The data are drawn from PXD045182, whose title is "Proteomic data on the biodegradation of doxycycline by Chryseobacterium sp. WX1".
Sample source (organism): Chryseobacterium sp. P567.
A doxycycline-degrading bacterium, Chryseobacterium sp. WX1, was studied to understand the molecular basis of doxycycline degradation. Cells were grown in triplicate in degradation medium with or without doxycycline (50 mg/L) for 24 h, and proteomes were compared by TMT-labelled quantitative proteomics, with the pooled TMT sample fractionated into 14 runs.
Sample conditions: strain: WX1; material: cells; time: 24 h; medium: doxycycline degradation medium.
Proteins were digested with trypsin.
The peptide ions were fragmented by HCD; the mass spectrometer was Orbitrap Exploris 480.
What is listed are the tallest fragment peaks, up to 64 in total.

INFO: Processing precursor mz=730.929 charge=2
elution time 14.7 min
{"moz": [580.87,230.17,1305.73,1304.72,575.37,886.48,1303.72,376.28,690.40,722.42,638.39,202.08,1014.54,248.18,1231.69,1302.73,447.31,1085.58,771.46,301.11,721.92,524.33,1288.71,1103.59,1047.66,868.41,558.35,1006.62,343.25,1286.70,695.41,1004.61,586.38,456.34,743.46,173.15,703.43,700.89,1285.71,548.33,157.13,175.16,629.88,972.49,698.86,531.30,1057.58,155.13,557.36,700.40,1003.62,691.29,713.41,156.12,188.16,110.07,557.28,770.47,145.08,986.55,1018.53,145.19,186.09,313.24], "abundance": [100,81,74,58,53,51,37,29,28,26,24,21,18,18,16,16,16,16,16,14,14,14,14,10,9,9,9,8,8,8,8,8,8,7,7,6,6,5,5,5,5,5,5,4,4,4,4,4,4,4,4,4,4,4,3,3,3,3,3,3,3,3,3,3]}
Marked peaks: 186.09 is b(2); 230.17 is cleaved tag; 301.11 is b(3); 376.28 is y(1); 447.31 is y(2); 524.33 is y(5)++; 557.36 is y(3)-H2O; 558.35 is y(3)-NH3; 575.37 is y(3); 580.87 is y(6)++; 586.38 is DLK(tmt) internal; 629.88 is y(7)-NH3++; 638.39 is y(7)++; 690.40 is y(4); 695.41 is y(8)++; 721.92 is prec-H2O++; 722.42 is prec-NH3++; 743.46 is a(5); 771.46 is b(5); 886.48 is b(6); 986.55 is a(7); 1014.54 is b(7); 1047.66 is y(5); 1057.58 is a(8); 1085.58 is b(8)
Shortlist:
1) ANDLK(tmt)DQAK(tmt) (confidence 0.99)
Mods: a TMT 6/10/11-plex tag on K5 and a TMT 6/10/11-plex tag on K9
Formula: C57[13C]8H111N15[15N]2O20
Intensity explained: 58%
Bond coverage: 8 of 8
Precursor neutral mass: 1459.843 Da
Stretches of unproven order: none